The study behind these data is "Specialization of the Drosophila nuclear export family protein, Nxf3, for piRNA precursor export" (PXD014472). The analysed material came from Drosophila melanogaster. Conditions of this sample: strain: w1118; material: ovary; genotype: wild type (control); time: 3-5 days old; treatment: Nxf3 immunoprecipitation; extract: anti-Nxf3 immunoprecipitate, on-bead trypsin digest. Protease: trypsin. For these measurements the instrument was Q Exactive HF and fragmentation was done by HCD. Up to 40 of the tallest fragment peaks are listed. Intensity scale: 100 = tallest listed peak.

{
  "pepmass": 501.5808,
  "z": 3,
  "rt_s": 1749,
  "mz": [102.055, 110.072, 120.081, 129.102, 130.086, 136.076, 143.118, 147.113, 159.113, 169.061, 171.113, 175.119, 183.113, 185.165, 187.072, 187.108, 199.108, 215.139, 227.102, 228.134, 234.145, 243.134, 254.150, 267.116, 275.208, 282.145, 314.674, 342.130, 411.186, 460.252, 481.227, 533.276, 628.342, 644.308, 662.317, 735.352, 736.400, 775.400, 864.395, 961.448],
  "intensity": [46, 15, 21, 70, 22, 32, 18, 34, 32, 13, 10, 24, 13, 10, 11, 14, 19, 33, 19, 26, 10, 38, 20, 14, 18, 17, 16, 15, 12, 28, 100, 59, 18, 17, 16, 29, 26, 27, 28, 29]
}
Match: EGLELPEDESEKK (confident)
Calculated mass: 1501.7148 Da
Intensity explained: 44%
Bond coverage: 6 of 12
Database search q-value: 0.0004
Source protein: Heat shock protein 83 (Hsp83, P02828)
Protein positions: 532-544
Species: Drosophila melanogaster
Neutral mass: 1501.721 Da
Order taken from the database: E1-G2, L3-L5, D8-E11
Fragment assignments: 102.06 a1; 129.10 y1-H2O; 130.09 y1-NH3; 147.11 y1; 169.06 b2-H2O; 187.07 b2; 275.21 y2; 282.15 b3-H2O; 342.13 int(PED); 411.19 b4-H2O; 481.23 y8++; 735.35 y6; 864.40 y7; 961.45 y8